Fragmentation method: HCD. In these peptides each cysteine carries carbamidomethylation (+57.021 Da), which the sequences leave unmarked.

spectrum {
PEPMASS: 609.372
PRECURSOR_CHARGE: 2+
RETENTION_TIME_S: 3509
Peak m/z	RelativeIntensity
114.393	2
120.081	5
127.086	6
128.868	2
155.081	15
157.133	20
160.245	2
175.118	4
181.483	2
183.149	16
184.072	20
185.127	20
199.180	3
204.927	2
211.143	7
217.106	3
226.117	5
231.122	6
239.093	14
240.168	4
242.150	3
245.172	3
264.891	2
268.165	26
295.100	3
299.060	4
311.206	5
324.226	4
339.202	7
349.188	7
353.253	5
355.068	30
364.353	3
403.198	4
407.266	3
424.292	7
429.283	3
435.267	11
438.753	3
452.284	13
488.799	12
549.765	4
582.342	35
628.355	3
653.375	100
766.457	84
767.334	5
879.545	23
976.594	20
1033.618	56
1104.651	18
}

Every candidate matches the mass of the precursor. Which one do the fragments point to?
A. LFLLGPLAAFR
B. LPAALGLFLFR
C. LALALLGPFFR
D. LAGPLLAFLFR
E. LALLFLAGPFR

Option D: LAGPLLAFLFR.

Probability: 0.99
Assignments: imm F = 120.08, internal GP-CO = 127.09, internal GP = 155.08, a2 = 157.13, y1 = 175.12, internal PL-CO = 183.15, b2 = 185.13, internal PL = 211.14, internal AGP = 226.12, b3 = 242.15, internal GPL = 268.17, a4 = 311.21, internal PLL = 324.23, b4 = 339.20, a5 = 424.29, y3 = 435.27, b5 = 452.28, y8 2+ = 488.80, y4 = 582.34, y5 = 653.38, y6 = 766.46, y7 = 879.55, y8 = 976.59, y9 = 1033.62, y10 = 1104.65